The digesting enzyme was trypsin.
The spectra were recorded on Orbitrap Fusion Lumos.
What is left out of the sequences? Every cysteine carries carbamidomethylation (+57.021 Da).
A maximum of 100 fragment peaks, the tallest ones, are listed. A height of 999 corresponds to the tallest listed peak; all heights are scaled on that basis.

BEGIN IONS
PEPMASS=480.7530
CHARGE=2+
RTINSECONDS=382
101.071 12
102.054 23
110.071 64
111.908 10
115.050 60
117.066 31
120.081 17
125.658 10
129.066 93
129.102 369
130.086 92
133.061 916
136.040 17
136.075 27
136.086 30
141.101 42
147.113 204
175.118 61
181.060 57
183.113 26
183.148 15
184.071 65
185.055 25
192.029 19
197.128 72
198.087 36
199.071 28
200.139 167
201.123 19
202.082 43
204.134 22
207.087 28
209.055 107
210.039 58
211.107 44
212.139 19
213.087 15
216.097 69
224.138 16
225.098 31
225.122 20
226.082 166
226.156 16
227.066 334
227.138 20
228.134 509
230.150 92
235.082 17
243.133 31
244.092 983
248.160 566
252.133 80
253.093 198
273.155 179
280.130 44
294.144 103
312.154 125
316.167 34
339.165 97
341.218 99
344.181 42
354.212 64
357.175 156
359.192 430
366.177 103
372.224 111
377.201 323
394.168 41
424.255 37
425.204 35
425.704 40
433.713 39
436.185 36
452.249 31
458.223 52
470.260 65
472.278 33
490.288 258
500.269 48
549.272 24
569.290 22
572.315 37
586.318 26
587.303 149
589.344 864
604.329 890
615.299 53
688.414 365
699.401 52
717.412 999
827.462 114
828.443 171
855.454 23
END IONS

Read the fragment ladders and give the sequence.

The precursor at m/z 480.7530 with charge 2+ has a neutral mass of 959.491 Da.

From the C-terminus, the y series, with water plus one proton (19.018) as its origin:
y1 147.113: +128.095 = K
y2 248.160: +101.047 = T
y3 377.201: +129.041 = E
y4 490.288: +113.087 = L/I
y5 604.329: +114.041 = N
y6 717.412: +113.083 = L/I
From the end of the y ladder to the whole peptide (MH+): 243.09 = a gap that may be D + Q, or E + N, or G + W (this step gives no order)

The b-ion series, read from the N-terminus, with a start of 1.007 (one proton):
b2 244.092: +243.085 = a gap that may be D + Q, or E + N, or G + W (this step gives no order)
b3 357.175: +113.083 = L/I

Result: [gap 243.085]LNLETK, incomplete where a mass is shown. L is written for L/I.

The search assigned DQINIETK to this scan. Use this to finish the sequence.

DQ weighs 243.086, for the gap of 243.085.
Whole peptide: calculated 959.492 Da, measured 959.491.

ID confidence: almost certain
Fragment ions: 101.071 Q immonium, 102.054 E immonium, 129.102 y(1)-H2O, 130.086 y(1)-NH3, 147.113 y(1), 200.139 int IN-CO, 216.097 a(2), 225.122 int IE-H2O, 226.082 b(2)-H2O, 227.066 b(2)-NH3, 228.134 int IN, 230.150 y(2)-H2O, 243.133 int IE, 244.092 b(2), 248.160 y(2), 339.165 b(3)-H2O, 341.218 int INI, 344.181 int IET, 357.175 b(3), 359.192 y(3)-H2O, 377.201 y(3), 458.223 int NIET, 470.260 int INIE, 472.278 y(4)-H2O, 490.288 y(4), 586.318 y(5)-H2O, 587.303 y(5)-NH3, 604.329 y(5), 699.401 y(6)-H2O, 717.412 y(6), 827.462 y(7)-H2O, 828.443 y(7)-NH3